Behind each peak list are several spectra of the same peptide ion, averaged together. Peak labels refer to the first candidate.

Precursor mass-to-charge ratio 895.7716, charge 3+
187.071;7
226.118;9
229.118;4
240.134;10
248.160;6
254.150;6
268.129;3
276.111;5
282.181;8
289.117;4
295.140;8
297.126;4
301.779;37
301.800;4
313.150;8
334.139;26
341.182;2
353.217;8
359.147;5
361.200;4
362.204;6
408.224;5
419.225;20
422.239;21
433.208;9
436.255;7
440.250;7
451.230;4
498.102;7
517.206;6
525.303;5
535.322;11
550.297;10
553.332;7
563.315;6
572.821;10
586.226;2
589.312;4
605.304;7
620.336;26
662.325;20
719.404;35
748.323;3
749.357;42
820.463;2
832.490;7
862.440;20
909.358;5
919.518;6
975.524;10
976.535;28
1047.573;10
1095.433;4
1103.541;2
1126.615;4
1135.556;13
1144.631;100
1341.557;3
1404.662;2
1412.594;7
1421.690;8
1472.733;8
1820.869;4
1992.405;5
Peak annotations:
563.315 → y5
620.336 → y6 +G
719.404 → y7 +V
832.490 → y8 +I
919.518 → y9 +S
976.535 → y10 +G
1047.573 → y11 +A
1144.631 → y12 +P
572.821 → y12^2+
187.071 → b2 +DA
334.139 → b3 +F
433.208 → b4 +V
748.323 → b7 +SNN
1341.557 → b12
1412.594 → b13 +A
1126.615 → y12-H2O
1095.433 → b10-H2O
226.118 → internal PAG
229.118 → internal LD
313.150 → internal PAGS
525.303 → internal PAGSIV
Rank 1: DAFVSNNYDSLDAL(ox)PAGSIVGTSSLR, firm, 99%
Matched intensity: 45%
Bonds covered: 14 of 25
Organism: Escherichia coli
Order taken from the database: D1-A2, S5-N7, Y8-D12, T22-R26

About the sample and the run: The sample was prepared from Escherichia coli. The fragmentation method was HCD.